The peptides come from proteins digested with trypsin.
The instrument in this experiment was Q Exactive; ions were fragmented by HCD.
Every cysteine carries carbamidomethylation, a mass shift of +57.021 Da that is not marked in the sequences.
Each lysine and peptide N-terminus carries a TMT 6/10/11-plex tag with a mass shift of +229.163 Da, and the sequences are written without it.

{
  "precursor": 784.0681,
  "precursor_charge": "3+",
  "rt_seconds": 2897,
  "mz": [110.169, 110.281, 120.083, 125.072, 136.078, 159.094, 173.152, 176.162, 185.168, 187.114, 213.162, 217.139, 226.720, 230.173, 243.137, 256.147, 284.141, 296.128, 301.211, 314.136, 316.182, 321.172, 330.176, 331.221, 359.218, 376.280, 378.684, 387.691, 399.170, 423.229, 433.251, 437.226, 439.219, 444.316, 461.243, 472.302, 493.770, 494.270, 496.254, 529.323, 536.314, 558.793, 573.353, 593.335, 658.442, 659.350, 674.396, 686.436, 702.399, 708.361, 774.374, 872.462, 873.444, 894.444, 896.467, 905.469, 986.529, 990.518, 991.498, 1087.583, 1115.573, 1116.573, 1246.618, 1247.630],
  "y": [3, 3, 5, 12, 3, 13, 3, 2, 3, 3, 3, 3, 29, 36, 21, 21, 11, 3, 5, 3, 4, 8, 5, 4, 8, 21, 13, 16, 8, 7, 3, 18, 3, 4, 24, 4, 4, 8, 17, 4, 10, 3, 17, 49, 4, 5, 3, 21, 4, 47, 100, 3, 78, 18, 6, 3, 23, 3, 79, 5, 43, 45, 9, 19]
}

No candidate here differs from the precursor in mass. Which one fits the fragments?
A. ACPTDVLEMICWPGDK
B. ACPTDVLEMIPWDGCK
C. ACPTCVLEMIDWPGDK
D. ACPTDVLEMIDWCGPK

B
Match counts for b and y ions: 11 for A, 15 for B, 4 for C and 11 for D.

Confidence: 99%
Matched peaks: 159.094 -> Imm-W, 185.168 -> VL-CO internal, 213.162 -> VL internal, 230.173 -> whole tag, 243.137 -> LE internal, 256.147 -> PW-CO internal, 284.141 -> PW internal, 296.128 -> PTD-H2O internal, 301.211 -> b1, 314.136 -> PTD internal, 376.280 -> y1, 399.170 -> PWD internal, 433.251 -> a2, 461.243 -> b2, 496.254 -> y6++, 536.314 -> y2, 593.335 -> y3, 659.350 -> b4, 708.361 -> y4, 774.374 -> b5, 873.444 -> b6, 894.444 -> y5, 986.529 -> b7, 991.498 -> y6, 1087.583 -> a8, 1115.573 -> b8, 1116.573 -> b8 isotope, 1246.618 -> b9